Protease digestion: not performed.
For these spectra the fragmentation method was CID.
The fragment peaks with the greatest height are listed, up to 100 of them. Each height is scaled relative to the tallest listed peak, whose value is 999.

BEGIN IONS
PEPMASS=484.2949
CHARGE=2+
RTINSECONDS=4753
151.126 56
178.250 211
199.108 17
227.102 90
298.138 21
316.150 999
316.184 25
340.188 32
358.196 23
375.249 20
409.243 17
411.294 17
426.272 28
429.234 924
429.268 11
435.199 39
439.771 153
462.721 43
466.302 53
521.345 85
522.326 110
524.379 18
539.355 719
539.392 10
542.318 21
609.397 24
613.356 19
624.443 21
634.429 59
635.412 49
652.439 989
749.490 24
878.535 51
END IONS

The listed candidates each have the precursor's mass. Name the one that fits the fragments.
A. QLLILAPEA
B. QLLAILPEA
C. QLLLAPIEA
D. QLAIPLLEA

Candidate B. The matched b and y ions number 5 for A, 9 for B, 5 for C and 4 for D.

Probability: 0.99
Ion assignments: 316.150 = y3; 652.439 = b6; 429.234 = y4; 539.355 = b5; 522.326 = b5-NH3; 227.102 = internal-PE; 521.345 = b5-H2O; 634.429 = b6-H2O; 878.535 = b8; 635.412 = b6-NH3; 340.188 = internal-LPE; 426.272 = b4; 749.490 = b7; 298.138 = y3-H2O; 542.318 = y5; 624.443 = a6; 613.356 = y6; 411.294 = internal-LLAI; 199.108 = internal-PE-CO; 409.243 = b4-NH3